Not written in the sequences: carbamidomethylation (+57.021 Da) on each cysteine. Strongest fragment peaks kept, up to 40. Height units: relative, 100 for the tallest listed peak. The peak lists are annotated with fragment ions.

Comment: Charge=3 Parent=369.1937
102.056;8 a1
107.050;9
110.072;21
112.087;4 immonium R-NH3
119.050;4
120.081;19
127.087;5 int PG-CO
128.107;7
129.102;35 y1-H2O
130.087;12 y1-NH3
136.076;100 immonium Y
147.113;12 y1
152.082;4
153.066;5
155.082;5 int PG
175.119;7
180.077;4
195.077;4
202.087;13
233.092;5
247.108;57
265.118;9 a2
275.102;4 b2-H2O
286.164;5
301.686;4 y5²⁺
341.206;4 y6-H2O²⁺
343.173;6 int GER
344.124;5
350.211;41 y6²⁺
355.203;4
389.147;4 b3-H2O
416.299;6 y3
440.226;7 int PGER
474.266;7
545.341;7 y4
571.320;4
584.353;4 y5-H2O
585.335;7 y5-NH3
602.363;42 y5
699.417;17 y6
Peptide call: EYNPGERIK [very strong, 99%]
PTMs: none; Formula: C48H76N14O16; Calculated mass: 1104.5564 Da; Precursor error: +2.6 ppm; Share of listed intensity explained: 65%; Bonds covered: 5 of 8; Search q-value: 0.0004; Protein match: C4a anaphylatoxin (LOC100059239, A0A9L0R7H5); Species: Equus caballus; Measured neutral mass: 1104.559 Da

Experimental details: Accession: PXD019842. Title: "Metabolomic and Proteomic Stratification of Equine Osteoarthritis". The sample originates from Equus caballus. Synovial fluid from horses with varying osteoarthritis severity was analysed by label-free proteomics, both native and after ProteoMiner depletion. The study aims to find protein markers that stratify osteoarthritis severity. Sample conditions: material: synovial fluid; extract: ProteoMiner depleted. For digestion, trypsin was used. Spectra from Q Exactive.